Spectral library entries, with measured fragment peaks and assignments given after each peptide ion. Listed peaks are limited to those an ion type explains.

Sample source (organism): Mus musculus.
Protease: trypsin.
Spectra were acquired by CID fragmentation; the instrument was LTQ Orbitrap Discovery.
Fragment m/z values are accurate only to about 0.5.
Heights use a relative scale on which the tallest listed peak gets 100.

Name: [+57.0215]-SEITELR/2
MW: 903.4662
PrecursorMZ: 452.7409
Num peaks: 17
175.18 4 y1
246.20 11 a2
256.10 14 b2-H2O
271.28 3 y2-NH3
274.11 21 b2
288.26 89 y2
359.26 2 a3
387.11 8 b3
388.19 2 b3+i
417.23 6 y3
518.33 35 y4
519.45 7 y4+i
599.33 2 b5-H2O
617.38 100 b5
618.38 29 b5+i
631.44 66 y5
632.55 16 y5+i
How sure: 0.90